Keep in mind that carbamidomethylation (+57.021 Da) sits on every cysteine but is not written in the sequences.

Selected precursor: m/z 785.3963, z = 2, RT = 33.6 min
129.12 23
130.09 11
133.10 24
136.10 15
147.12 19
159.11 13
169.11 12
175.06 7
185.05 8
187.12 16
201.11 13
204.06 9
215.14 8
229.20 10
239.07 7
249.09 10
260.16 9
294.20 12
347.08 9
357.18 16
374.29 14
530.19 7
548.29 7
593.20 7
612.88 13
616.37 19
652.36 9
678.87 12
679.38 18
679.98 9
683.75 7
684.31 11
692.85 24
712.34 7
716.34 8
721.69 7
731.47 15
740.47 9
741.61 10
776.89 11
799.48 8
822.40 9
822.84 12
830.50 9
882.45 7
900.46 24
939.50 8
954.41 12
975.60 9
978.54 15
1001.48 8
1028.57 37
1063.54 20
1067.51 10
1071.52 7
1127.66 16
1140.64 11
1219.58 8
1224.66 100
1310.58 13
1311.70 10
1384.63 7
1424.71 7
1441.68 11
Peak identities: [(147.12, "y1 +K"), (260.16, "y2 +I"), (374.29, "y3 +N"), (616.37, "y5 +LE"), (731.47, "y6 +D"), (830.50, "y7 +V"), (1140.64, "y9 +YF"), (1384.63, "y11 +ED"), (692.85, "y11++"), (1441.68, "y12 +G"), (721.69, "y12++"), (593.20, "b5"), (740.47, "b6 +F"), (954.41, "b8 +VD"), (1067.51, "b9 +L"), (1310.58, "b11 +EN"), (129.12, "y1-H2O"), (683.75, "y11-H2O++"), (1424.71, "y12-NH3"), (169.11, "b2-NH3"), (822.40, "b7-NH3"), (357.18, "y3-NH3 or y6-H2O++"), (136.10, "imm(Y)"), (1311.70, "b11 M+1")]
Best match: KGEDYFVDLENIK
Conf.: 0.99
Elemental formula: C71H108N16O24
Monoisotopic mass: 1568.7722 Da
Cleavages seen: 11 of 12
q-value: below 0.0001
Protein's organism: Nitrosopumilus maritimus
Measured neutral mass: 1568.778 Da
Order taken from the database: E3-D4

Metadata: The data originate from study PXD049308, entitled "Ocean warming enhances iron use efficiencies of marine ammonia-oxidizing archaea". Derived from Nitrosopumilus maritimus SCM1. Conditions of this sample: strain: SCM1; material: whole cells; medium: trace metal clean medium with 1 mM ammonia. Proteins were proteolysed with trypsin. Acquired on Orbitrap Fusion. The fragment scans are low resolution (about ±0.5 m/z).